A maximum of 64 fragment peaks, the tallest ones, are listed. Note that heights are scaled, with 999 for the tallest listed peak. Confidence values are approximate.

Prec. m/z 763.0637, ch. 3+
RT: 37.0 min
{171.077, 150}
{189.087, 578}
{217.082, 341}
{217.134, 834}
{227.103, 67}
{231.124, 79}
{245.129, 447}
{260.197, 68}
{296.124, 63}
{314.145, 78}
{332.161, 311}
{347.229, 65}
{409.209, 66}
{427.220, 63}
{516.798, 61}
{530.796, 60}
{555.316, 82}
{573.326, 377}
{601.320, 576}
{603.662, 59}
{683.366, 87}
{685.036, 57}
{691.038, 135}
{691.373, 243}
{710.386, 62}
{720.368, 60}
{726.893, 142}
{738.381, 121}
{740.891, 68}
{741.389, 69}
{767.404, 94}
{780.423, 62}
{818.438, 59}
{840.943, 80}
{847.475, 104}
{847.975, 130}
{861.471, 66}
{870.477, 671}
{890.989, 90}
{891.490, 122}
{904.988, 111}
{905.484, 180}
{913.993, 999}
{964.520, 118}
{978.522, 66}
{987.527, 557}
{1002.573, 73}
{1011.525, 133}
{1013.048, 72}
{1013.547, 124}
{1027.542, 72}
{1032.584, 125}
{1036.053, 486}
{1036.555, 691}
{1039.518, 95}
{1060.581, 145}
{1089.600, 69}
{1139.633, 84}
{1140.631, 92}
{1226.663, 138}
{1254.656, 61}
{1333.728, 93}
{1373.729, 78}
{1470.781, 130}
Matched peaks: no assignments
What it could be: none found
Precursor neutral mass: 2286.169 Da

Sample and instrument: Source species: Homo sapiens. Sample details: strain: HEK293T; material: Myc-BRD4 immunoprecipitate gel band; genotype: overexpression of Myc-BRD4. Digestion protease: trypsin. Acquired on Orbitrap Fusion Lumos with HCD.